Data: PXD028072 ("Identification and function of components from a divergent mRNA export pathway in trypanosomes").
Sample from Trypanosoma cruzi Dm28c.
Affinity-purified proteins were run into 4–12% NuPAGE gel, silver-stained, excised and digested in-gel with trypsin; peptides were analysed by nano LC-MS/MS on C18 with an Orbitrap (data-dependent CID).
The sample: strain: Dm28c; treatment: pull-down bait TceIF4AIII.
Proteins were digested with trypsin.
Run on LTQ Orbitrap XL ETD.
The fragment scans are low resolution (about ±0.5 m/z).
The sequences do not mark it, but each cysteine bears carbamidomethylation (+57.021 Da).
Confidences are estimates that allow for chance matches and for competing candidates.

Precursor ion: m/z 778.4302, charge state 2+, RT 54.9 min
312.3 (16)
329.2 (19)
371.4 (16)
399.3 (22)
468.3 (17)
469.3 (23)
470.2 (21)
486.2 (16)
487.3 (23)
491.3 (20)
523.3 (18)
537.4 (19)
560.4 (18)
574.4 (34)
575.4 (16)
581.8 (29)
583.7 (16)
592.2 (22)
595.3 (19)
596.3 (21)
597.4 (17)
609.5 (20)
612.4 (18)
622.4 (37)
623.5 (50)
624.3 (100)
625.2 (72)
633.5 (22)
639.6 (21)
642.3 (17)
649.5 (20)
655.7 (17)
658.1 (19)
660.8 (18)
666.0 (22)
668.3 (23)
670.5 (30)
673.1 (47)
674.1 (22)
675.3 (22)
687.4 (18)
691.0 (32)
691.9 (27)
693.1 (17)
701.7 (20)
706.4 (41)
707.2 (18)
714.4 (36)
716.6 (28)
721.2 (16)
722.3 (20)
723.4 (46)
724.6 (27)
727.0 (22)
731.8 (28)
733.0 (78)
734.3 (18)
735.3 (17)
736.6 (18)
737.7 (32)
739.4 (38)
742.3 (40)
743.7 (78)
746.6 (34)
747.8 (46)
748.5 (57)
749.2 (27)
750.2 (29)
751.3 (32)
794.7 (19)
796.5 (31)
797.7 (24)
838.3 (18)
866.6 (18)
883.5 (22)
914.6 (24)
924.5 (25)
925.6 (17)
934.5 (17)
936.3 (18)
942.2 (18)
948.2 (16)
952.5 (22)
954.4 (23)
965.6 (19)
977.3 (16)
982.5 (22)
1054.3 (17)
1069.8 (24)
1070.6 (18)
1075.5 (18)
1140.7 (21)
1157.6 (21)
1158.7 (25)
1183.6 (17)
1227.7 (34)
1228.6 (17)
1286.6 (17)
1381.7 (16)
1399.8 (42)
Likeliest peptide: RLESGVQIVSGTPGR
Probability: 99%
Close rivals: n/a
Modified residues: none | Chemical formula: C65H114N22O22 | Precursor error: -1.3 ppm | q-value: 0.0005 | Protein match: Probable eukaryotic initiation factor 4A (TCDM_08391, V5ASE8) | Position in protein: 137-151 | Observed mass: 1554.846 Da
Ions assigned: 329.2 is y(3); 371.4 is a(3); 399.3 is b(3); 468.3 is b(4)-H2O; 469.3 is b(4)-NH3 or y(5)-H2O; 486.2 is b(4); 487.3 is y(5); 574.4 is y(6); 575.4 is y(6) isotope; 624.3 is b(6)-H2O; 642.3 is b(6); 673.1 is y(7); 674.1 is y(7) isotope; 883.5 is b(8); 914.6 is y(9); 965.6 is b(9)-NH3; 982.5 is b(9); 1069.8 is b(10); 1157.6 is y(12); 1227.7 is b(12); 1228.6 is b(12) isotope; 1286.6 is y(13); 1381.7 is b(14); 1399.8 is y(14)